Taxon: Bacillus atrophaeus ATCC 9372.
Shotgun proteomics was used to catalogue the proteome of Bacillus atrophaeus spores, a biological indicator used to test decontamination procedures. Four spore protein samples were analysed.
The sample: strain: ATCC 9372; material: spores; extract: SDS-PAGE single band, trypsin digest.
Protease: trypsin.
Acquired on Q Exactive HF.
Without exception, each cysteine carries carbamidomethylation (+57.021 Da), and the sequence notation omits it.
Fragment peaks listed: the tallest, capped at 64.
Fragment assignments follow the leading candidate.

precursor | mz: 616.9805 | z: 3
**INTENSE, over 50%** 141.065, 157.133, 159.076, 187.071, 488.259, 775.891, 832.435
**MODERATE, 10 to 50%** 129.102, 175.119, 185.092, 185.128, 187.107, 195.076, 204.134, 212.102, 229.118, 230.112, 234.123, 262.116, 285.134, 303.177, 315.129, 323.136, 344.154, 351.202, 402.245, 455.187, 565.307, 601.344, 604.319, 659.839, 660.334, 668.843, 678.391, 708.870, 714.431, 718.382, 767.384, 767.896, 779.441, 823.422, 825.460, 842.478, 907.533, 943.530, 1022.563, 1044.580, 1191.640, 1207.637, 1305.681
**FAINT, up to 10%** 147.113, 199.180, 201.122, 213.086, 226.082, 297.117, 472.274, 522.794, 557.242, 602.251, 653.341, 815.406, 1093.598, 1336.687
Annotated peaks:
147.113 y1 +K
204.134 y2 +G
351.202 y3 +F
488.259 y4 +H
601.344 y5 +I
714.431 y6 +I
842.478 y7 +Q
943.530 y8 +T
472.274 y8++
1044.580 y9 +T
522.794 y9++
1191.640 y10 +F
1305.681 y11 +N
653.341 y11++
767.896 y13++ +TQ
187.071 b2 +GE
315.129 b3 +Q
129.102 y1-H2O
187.107 y2-NH3
825.460 y7-NH3
708.870 y12-NH3++
823.422 y14-NH3++
297.117 b3-H2O
159.076 a2
344.154 int. TQN
ID: GEQTQNFTTQIIHFGK
Confidence: 0.99
Elemental formula: C82H125N23O26; Precursor mass error: +1.7 ppm; Share of listed intensity explained: 41%; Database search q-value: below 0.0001; Protein match: FeS assembly protein SufD (BATR1942_14265, A0ABM5M137); Taxon: Bacillus atrophaeus; Measured neutral mass: 1847.920 Da; Residues whose order the peaks leave open: G1-E2, T4-Q5
Probably mixed in: ALIDVENADKTLYVQR [z=3] - y1 175.119, b2 185.128, y2 303.177, y3 402.245, y4 565.307, y5 678.391, y6 779.441, y7 907.533, y8 1022.563, y9 1093.598, y10 1207.637, y11 1336.687